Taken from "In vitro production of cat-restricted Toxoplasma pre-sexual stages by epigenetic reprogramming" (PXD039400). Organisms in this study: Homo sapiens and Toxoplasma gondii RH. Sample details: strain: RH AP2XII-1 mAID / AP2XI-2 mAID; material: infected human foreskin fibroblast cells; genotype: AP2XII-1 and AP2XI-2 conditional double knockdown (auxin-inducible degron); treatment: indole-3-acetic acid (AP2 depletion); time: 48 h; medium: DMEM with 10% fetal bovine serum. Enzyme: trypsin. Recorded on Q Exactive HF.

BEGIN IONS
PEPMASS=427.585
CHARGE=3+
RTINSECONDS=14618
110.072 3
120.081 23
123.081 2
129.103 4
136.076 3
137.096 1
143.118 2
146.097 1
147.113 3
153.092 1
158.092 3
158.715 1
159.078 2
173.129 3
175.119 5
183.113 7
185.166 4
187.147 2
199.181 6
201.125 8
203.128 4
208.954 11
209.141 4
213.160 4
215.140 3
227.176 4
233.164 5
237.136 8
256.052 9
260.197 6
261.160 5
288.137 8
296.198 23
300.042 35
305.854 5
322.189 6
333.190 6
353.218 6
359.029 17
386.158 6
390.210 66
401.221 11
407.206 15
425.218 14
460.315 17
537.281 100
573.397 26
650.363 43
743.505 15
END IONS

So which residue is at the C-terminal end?
Arginine, i.e. R.

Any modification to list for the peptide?
None to report.

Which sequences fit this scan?
VLGTFLLFGSAR
Est. probability: 99%

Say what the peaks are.
| m/z | ion |
|---|---|
| 537.28 | y5 |
| 390.21 | y4 |
| 650.36 | y6 |
| 120.08 | Imm-F |
| 353.22 | b4-H2O |
| 199.18 | internal LL-CO |
| 333.19 | y3 |
| 261.16 | internal FL |
| 175.12 | y1 |
| 233.16 | internal FL-CO |
| 185.17 | a2 |
| 213.16 | b2 |
| 227.18 | internal LL |
| 158.09 | y1-NH3 |
| 159.08 | internal GT |

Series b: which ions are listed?
b2.

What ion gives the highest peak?
m/z 537.281 represents y5, namely the last 5 residues (FGSAR), charge 1+.

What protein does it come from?
Lysine decarboxylase domain-containing protein (BN1205_060750, B9Q6L3, Toxoplasma gondii), residues 89 to 100.